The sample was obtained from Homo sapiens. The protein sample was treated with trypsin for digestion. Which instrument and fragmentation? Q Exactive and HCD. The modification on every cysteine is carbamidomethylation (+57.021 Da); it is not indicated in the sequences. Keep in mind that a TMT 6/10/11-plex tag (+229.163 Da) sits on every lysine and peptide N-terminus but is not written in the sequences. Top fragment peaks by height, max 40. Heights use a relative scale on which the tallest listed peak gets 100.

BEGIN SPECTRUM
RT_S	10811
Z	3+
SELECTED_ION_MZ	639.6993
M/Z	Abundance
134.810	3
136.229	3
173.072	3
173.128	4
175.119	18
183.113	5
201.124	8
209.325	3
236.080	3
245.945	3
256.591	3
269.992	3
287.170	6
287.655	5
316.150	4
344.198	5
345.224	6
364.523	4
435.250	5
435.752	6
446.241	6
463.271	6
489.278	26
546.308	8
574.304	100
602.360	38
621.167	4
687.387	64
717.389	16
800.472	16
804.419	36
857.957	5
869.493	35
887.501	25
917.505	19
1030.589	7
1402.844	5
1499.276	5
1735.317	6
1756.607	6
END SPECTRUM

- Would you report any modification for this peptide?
  None.

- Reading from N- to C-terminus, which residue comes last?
  R, that is, arginine.

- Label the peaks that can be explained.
  173.128,int LS-CO
175.119,y1
183.113,int LS-H2O
201.124,int LS
316.150,int LSD
345.224,y3
446.241,b2
489.278,y5
546.308,a3
574.304,b3
602.360,y6
687.387,b4
717.389,y7
800.472,b5
804.419,y8
869.493,b6-H2O
887.501,b6
917.505,y9
1030.589,y10

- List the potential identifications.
  ESQILSLLSDIGSGIR
Confidence: 0.99
Next best: none